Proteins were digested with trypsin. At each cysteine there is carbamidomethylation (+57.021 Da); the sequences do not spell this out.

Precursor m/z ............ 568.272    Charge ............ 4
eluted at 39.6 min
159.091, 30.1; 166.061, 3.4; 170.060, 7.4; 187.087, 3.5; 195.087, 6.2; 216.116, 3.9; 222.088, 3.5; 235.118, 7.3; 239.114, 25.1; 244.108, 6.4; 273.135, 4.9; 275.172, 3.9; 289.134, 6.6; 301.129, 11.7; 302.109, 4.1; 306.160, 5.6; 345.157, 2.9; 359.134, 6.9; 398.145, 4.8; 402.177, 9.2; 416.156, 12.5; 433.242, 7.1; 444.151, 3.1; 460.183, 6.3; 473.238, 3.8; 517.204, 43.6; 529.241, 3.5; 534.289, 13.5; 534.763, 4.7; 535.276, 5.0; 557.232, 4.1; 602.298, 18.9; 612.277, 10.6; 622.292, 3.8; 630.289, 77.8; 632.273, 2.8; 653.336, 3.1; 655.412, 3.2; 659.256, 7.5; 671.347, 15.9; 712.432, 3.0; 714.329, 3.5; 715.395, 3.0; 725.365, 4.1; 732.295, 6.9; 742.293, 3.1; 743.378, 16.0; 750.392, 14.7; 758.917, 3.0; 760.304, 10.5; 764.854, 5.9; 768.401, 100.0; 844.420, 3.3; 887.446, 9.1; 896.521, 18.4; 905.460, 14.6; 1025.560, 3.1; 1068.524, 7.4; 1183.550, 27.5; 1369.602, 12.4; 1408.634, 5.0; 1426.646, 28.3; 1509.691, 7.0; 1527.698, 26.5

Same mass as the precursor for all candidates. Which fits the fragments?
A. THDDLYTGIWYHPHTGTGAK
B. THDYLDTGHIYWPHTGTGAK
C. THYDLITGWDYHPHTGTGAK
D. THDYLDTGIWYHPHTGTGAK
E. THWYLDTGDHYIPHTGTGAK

The answer is C. The b and y ion matches total 9 for A, 8 for B, 17 for C, 11 for D and 6 for E.

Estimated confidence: very strong
Fragment assignments:
- 275.172: y3
- 433.242: y5
- 534.289: y6
- 671.347: y7
- 768.401: y8
- 905.460: y9
- 1068.524: y10
- 534.763: y10 2+
- 1183.550: y11
- 1426.646: y13
- 1527.698: y14
- 239.114: b2
- 402.177: b3
- 517.204: b4
- 630.289: b5
- 743.378: b6
- 844.420: b7
- 653.336: y7-H2O
- 750.392: y8-H2O
- 887.446: y9-H2O
- 1408.634: y13-H2O
- 1509.691: y14-H2O
- 612.277: b5-H2O
- 725.365: b6-H2O
- 235.118: int. HP
- 244.108: int. GW
- 273.135: int. HY-CO
- 301.129: int. HY
- 345.157: int. TGW
- 359.134: int. GWD
- 416.156: int. HYD
- 460.183: int. TGWD
- 529.241: int. HYDL
- 159.091: imm. W
Likely co-fragmented peptide: WFSQKEPSGPQGIIK, charge 3, m/z 567.97; its peaks: y6 655.412, y7 712.432, y9 896.521, y10 1025.560